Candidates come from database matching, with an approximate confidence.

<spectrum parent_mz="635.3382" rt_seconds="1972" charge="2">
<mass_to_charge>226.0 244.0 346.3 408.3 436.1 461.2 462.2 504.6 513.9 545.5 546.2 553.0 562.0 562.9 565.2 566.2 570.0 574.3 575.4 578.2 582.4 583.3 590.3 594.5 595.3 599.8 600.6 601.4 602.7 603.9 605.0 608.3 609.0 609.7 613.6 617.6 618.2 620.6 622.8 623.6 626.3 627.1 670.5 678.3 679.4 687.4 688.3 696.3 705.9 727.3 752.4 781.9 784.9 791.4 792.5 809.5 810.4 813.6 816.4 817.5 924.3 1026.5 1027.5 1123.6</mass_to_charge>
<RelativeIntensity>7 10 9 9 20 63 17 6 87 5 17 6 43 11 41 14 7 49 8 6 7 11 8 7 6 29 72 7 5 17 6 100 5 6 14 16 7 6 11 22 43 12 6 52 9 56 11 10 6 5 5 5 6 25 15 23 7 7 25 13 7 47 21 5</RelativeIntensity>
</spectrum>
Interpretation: ENPLELLDAQK (high, 99%)
Modifications: none
Chemical formula: C55H92N14O20
Calculated mass: 1268.6612 Da
Mass error: +0.5 ppm
Explained intensity: 60%
Backbone bonds with an ion: 6 of 10
Precursor neutral mass: 1268.662 Da
Stretches of unproven order: E1-N2, P3-L4, A9-K11
Fragment assignments:
346.3,y3
461.2,y4
574.3,y5
687.4,y6
816.4,y7
1026.5,y9
513.9,y9++
244.0,b2
583.3,b5
696.3,b6
809.5,b7
924.3,b8
562.0,y10-H2O++
226.0,b2-H2O
436.1,b4-H2O
565.2,b5-H2O
678.3,b6-H2O
791.4,b7-H2O
626.3,parent-H2O++
462.2,y4 M+1
575.4,y5 M+1
679.4,b6-H2O M+1
688.3,y6 M+1
792.5,b7-H2O M+1
810.4,b7 M+1
817.5,y7 M+1
1027.5,y9 M+1

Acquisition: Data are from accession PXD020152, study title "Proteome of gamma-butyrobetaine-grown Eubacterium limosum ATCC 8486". Sample from Eubacterium limosum. Cells lysed (RIPA, urea/thiourea), TCA precipitated, reduced, alkylated, trypsin digested; online 2D LC (high-pH C18 in 8 fractions, then low-pH C18) on Orbitrap Fusion, data-dependent MS/MS. Sample details: strain: ATCC 8486; genome: CP019962.1; material: cells; treatment: gamma-butyrobetaine as growth substrate; dose: 50 mM; medium: defined anaerobic low salt medium. The protein sample was treated with trypsin for digestion. Run on Orbitrap Fusion. The fragment scans are low resolution (about ±0.5 m/z).